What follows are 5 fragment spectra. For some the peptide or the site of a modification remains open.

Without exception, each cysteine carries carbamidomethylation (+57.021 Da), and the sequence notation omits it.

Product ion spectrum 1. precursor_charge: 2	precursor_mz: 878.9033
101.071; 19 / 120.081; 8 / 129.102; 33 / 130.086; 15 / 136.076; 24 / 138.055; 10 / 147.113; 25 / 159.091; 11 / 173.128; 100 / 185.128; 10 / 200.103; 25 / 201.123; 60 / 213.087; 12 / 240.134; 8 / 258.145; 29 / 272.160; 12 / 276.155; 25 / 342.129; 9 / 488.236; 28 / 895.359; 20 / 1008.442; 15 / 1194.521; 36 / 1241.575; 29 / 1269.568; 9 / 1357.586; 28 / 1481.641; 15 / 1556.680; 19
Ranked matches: no confident match
Precursor neutral mass: 1755.792 Da

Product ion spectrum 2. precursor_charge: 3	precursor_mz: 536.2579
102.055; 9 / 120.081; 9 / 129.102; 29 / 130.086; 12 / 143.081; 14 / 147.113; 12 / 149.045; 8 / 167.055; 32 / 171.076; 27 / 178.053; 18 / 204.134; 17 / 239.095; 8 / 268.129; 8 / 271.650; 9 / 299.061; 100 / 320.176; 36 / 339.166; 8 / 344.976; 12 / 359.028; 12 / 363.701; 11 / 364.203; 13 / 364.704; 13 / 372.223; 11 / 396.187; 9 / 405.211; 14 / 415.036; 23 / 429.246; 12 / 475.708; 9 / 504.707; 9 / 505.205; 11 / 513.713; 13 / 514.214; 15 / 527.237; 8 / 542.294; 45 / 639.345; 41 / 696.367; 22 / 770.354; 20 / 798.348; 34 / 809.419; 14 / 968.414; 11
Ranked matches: {"NGERGGP(ox)GGP(ox)GPP(ox)GPAGK": 0.35, "another sequence or form": 0.65}
Precursor neutral mass: 1605.752 Da
Fragment assignments: y1 +K 147.113 | y2 +G 204.134 | y4 +PA 372.223 | y5 +G 429.246 | y6 +P(ox) 542.294 | y6²⁺ 271.650 | y7 +P 639.345 | y7²⁺ 320.176 | y8 +G 696.367 | y9 +P(ox) 809.419 | y9²⁺ 405.211 | b9 798.348 | b11 +P(ox)G 968.414 | y1-H2O 129.102 | y1-NH3 130.086 | b11-H2O²⁺ 475.708 | a9 770.354 | internal-GP(ox)-CO 143.081 | internal-GP(ox) 171.076 | internal-P(ox)GP 268.129 | internal-P(ox)GPA 339.166 | internal-P(ox)GPAG 396.187 | immonium E 102.055

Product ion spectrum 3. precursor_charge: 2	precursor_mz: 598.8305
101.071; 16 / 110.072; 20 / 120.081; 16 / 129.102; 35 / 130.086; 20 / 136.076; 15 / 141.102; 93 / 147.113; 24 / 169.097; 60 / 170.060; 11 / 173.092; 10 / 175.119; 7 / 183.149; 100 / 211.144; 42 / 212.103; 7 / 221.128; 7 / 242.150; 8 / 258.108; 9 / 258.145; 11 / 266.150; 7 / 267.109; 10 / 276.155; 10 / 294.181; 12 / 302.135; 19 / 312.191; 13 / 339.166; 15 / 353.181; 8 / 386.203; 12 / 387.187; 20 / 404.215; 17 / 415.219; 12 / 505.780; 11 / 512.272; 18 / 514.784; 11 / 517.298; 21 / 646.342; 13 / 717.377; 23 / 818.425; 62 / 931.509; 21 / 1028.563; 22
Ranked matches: {"PAPLTAEIQEK": 0.99}
Share of listed intensity explained: 87% | Bond coverage: 9 of 10 | Precursor neutral mass: 1195.646 Da
Fragment assignments: y1 +K 147.113 | y2 +E 276.155 | y3 +Q 404.215 | y4 +I 517.298 | y5 +E 646.342 | y6 +A 717.377 | y7 +T 818.425 | y8 +L 931.509 | y9 +P 1028.563 | y9²⁺ 514.784 | b2 +PA 169.097 | b3 +P 266.150 | y1-H2O 129.102 | y1-NH3 130.086 | y2-H2O 258.145 | y3-H2O 386.203 | y3-NH3 387.187 | y9-H2O²⁺ 505.780 | a2 141.102 | internal-TA 173.092 | internal-PL-CO 183.149 | internal-PL 211.144 | internal-IQ 242.150 | internal-QE 258.108 | internal-PLT-H2O 294.181 | internal-TAE 302.135 | internal-PLT 312.191 | internal-LTAE 415.219 | internal-PLTAE 512.272 | immonium Q 101.071

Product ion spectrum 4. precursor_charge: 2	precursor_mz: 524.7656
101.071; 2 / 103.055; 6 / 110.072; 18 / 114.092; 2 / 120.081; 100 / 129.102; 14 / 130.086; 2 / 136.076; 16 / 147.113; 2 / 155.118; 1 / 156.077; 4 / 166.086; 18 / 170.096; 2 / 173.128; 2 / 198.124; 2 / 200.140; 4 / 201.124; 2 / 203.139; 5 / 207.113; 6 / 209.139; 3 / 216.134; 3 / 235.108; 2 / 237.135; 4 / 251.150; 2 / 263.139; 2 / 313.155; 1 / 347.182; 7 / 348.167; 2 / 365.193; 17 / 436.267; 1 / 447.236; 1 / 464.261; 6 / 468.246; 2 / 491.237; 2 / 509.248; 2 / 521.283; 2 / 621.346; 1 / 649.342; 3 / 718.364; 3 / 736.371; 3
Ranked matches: {"NIHVGQSFF": 0.99}
Share of listed intensity explained: 75% | Bond coverage: 6 of 8 | Precursor neutral mass: 1047.517 Da | Specificity: one end was not made by the enzyme
Fragment assignments: y1 +F 166.086 | y2 +F 313.155 | b3 +NIH 365.193 | b4 +V 464.261 | b5 +G 521.283 | b6 +Q 649.342 | b7 +S 736.371 | b3-H2O 347.182 | b3-NH3 348.167 | b4-NH3 447.236 | b7-H2O 718.364 | a2 200.140 | a4 436.267 | a6 621.346 | internal-SF-CO 207.113 | internal-HV-CO 209.139 | internal-SF 235.108 | internal-HV 237.135 | internal-IH 251.150 | immonium Q 101.071 | immonium H 110.072 | immonium F 120.081

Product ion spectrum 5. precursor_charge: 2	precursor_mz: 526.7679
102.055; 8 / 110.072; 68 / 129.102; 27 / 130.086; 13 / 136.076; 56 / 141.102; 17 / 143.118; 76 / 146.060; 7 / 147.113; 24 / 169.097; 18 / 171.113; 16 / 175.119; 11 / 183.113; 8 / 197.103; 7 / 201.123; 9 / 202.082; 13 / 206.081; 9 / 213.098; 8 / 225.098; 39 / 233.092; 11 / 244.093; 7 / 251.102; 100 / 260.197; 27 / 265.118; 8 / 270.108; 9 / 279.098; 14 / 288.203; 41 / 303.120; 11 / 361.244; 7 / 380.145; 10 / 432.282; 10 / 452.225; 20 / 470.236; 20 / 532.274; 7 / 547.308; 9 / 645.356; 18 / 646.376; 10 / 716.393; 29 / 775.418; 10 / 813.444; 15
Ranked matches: {"GLDGATYDLK": 0.55, "another sequence or form": 0.45}
Precursor neutral mass: 1051.521 Da
Fragment assignments: y1 +K 147.113 | y2 +L 260.197 | b2 +GL 171.113 | y1-H2O 129.102 | y1-NH3 130.086 | a2 143.118 | internal-DGA 244.093 | internal-TYD 380.145 | immonium Y 136.076

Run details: The sample is from Equus caballus. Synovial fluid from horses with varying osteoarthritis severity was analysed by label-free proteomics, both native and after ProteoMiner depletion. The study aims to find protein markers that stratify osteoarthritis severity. For digestion, trypsin was used. Note that the instrument was Q Exactive.